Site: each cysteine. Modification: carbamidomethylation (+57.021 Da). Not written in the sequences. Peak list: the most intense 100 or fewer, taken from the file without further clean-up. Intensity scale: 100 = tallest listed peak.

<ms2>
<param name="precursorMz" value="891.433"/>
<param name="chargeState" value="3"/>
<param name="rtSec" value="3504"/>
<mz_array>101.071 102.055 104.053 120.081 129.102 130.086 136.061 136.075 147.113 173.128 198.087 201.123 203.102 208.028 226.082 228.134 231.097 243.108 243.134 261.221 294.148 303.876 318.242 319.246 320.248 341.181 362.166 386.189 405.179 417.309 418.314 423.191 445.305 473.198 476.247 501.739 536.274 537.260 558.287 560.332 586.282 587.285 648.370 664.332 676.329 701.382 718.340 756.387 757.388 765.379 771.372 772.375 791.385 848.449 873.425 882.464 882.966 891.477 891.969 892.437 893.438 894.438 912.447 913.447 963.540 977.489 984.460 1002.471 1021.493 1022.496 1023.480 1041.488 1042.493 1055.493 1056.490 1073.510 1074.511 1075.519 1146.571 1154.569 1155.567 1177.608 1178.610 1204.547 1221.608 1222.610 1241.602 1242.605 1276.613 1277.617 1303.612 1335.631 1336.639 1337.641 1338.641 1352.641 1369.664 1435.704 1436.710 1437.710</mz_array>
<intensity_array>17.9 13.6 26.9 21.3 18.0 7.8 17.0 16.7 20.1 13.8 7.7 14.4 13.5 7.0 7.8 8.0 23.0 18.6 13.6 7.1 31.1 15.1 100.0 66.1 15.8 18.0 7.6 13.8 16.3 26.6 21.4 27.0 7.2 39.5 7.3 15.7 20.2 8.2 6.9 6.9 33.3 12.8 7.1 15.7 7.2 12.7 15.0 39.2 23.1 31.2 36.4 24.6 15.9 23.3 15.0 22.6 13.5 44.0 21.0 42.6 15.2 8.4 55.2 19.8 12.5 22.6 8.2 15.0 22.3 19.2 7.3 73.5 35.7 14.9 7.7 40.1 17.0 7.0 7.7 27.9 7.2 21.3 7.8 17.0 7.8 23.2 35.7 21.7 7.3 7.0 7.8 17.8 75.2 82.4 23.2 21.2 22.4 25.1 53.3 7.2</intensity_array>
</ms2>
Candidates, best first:
#1 TENQISSLEAMVQSIEFTQIEM(+15.99)K [99%]
Molecular formula: C113H186N28O42S2; Intensity explained: 52%; Bond coverage: 18 of 22; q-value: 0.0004; Source protein: Charged multivesicular body protein 6 (CHMP6, Q96FZ7); Location: 77-99; Protein's organism: Homo sapiens; Measured neutral mass: 2671.277 Da; Order not shown by the fragments: T1-E2, N3-Q4, S6-L8
Interpreted peaks: 1336.639 -> p++; 1041.488 -> y8; 912.447 -> y7; 1073.510 -> b10; 473.198 -> b4; 1042.493 -> y8 iso1; 1241.602 -> y10; 586.282 -> b5; 765.379 -> y6; 294.148 -> y2; 1154.569 -> y9; 423.191 -> y3; 104.053 -> imm. M; 848.449 -> y7-CH4SO; 231.097 -> b2; 977.489 -> y8-CH4SO; 1369.664 -> y11; 1242.605 -> y10 iso1; 1177.608 -> y10-CH4SO; 120.081 -> imm. F; 1352.641 -> y11-NH3; 536.274 -> y4; 147.113 -> y1; 913.447 -> y7 iso1; 243.108 -> NQ internal; 129.102 -> y1-H2O; 101.071 -> imm. Q; 1204.547 -> b11; 1074.511 -> b10 iso1; 405.179 -> y3-H2O; 791.385 -> y13-H2O++; 664.332 -> y5; 873.425 -> b8; 1002.471 -> b9; 1055.493 -> b10-H2O; 201.123 -> IS internal; 173.128 -> IS-CO internal; 243.134 -> LE internal; 102.055 -> imm. E; 203.102 -> a2; 587.285 -> b5 iso1; 701.382 -> y6-CH4SO; 984.460 -> b9-H2O; 228.134 -> VQ internal; 130.086 -> y1-NH3; 1303.612 -> b12; 1178.610 -> y10-CH4SO iso1; 1056.490 -> b10-H2O iso1; 1023.480 -> y8-H2O; 676.329 -> y11-H2O++; 1155.567 -> y9 iso1; 1075.519 -> b10 iso2; 558.287 -> a5

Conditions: The material is from Homo sapiens. Sample details: material: right atrium biopsy; clinical group: mitral valve regurgitation; fraction: 3. The digesting enzyme was trypsin. Instrument and fragmentation method: Q Exactive, HCD.